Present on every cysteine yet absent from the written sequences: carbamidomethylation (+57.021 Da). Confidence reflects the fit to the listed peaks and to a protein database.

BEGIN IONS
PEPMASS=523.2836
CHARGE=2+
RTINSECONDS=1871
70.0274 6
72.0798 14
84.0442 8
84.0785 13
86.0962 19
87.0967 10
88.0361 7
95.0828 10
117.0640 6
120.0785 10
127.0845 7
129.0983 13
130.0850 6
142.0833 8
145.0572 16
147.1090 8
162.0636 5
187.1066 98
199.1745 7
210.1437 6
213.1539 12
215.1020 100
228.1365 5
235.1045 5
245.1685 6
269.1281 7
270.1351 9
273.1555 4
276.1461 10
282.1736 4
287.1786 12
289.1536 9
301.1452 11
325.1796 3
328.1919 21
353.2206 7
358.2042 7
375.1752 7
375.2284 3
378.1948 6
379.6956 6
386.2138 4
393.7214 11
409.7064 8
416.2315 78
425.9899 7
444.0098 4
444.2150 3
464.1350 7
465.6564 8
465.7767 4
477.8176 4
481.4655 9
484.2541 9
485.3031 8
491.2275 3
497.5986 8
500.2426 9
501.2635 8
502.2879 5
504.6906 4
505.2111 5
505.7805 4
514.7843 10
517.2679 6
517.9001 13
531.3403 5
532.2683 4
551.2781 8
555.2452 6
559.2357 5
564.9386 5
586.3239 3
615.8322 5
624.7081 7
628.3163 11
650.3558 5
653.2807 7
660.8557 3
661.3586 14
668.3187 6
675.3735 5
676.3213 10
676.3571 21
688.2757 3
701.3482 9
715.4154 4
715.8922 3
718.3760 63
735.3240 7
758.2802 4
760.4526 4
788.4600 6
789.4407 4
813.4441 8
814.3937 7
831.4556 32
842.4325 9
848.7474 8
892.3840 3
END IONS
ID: DVLGDK[+43.0058]VEK
Reliability: 50%
Other candidates: DVLGDKVEK[+43.0058], probability 35%
Measured neutral mass: 1044.553 Da
Fragment assignments (top candidate): y3 = 375.2284 | y5 = 661.3586 | y6 = 718.3760 | y7 = 831.4556 | y7²⁺ = 416.2315 | y8²⁺ = 465.7767 | b2 = 215.1020 | b3 = 328.1919 | b5 = 500.2426 | y1-NH3 = 130.0850 | y3-NH3 = 358.2042 | y6-NH3 = 701.3482 | y7-H2O = 813.4441 | a2 = 187.1066 | Imm-V = 72.0798 | Imm-E-H2O = 84.0442 | Imm-L/I = 86.0962

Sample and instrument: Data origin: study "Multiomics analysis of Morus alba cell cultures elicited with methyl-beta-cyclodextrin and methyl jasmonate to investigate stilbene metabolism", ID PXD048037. The sample originates from Morus alba. The sample: material: suspension culture cells; extract: total protein, phenol extraction, tryptic digest. Proteolysis: trypsin. The mass spectrometer used was 6550 iFunnel Q-TOF LC/MS, with CID as the fragmentation method.